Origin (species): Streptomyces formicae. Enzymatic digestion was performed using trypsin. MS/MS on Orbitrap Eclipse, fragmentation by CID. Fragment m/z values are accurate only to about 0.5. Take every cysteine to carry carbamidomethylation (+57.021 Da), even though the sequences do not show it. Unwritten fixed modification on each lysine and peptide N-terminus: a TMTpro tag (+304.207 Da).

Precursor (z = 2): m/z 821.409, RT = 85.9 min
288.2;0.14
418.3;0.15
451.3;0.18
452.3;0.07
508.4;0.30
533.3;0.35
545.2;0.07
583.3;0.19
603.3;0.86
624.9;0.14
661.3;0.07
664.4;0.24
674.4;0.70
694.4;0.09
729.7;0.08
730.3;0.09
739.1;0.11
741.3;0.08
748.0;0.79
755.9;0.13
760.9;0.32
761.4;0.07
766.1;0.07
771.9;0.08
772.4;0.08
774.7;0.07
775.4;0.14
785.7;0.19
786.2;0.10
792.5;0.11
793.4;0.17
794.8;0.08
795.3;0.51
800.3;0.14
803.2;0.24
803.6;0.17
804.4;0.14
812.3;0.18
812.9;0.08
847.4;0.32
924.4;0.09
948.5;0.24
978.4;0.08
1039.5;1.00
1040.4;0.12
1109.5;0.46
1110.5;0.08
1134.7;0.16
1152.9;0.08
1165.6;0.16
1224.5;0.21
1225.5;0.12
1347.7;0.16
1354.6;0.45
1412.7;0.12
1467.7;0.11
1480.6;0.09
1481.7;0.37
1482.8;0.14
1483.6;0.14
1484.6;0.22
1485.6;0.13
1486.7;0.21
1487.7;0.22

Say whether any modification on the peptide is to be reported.
No modifications to list.

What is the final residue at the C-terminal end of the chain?
R, that is, arginine.

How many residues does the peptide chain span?
Peptide length = 10 residues.

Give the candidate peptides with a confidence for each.
IDFDEDWELR (prob. 99%)

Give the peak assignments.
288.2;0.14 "y(2)"
418.3;0.15 "b(1)"
451.3;0.18 "unknown"
452.3;0.07 "unknown"
508.4;0.30 "unknown"
533.3;0.35 "b(2)"
545.2;0.07 "unknown"
583.3;0.19 "unknown"
603.3;0.86 "y(4)"
624.9;0.14 "unknown"
661.3;0.07 "unknown"
664.4;0.24 "unknown"
674.4;0.70 "unknown"
694.4;0.09 "unknown"
729.7;0.08 "unknown"
730.3;0.09 "unknown"
739.1;0.11 "unknown"
741.3;0.08 "unknown"
748.0;0.79 "unknown"
755.9;0.13 "unknown"
760.9;0.32 "unknown"
761.4;0.07 "unknown"
766.1;0.07 "unknown"
771.9;0.08 "unknown"
772.4;0.08 "unknown"
774.7;0.07 "unknown"
775.4;0.14 "unknown"
785.7;0.19 "unknown"
786.2;0.10 "unknown"
792.5;0.11 "unknown"
793.4;0.17 "unknown"
794.8;0.08 "unknown"
795.3;0.51 "b(4)"
800.3;0.14 "unknown"
803.2;0.24 "unknown"
803.6;0.17 "unknown"
804.4;0.14 "unknown"
812.3;0.18 "precursor-H2O(2+)"
812.9;0.08 "unknown"
847.4;0.32 "y(6)"
924.4;0.09 "b(5)"
948.5;0.24 "unknown"
978.4;0.08 "unknown"
1039.5;1.00 "b(6)"
1040.4;0.12 "b(6) M+1"
1109.5;0.46 "y(8)"
1110.5;0.08 "y(8) M+1"
1134.7;0.16 "unknown"
1152.9;0.08 "unknown"
1165.6;0.16 "unknown"
1224.5;0.21 "y(9)"
1225.5;0.12 "unknown"
1347.7;0.16 "unknown"
1354.6;0.45 "b(8)"
1412.7;0.12 "unknown"
1467.7;0.11 "b(9)"
1480.6;0.09 "unknown"
1481.7;0.37 "unknown"
1482.8;0.14 "unknown"
1483.6;0.14 "unknown"
1484.6;0.22 "unknown"
1485.6;0.13 "unknown"
1486.7;0.21 "unknown"
1487.7;0.22 "unknown"

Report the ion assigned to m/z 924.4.
Identity of m/z 924.4: b(5) - the first 5 residues (IDFDE), charge 1+.

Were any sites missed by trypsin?
Missed cleavages: none.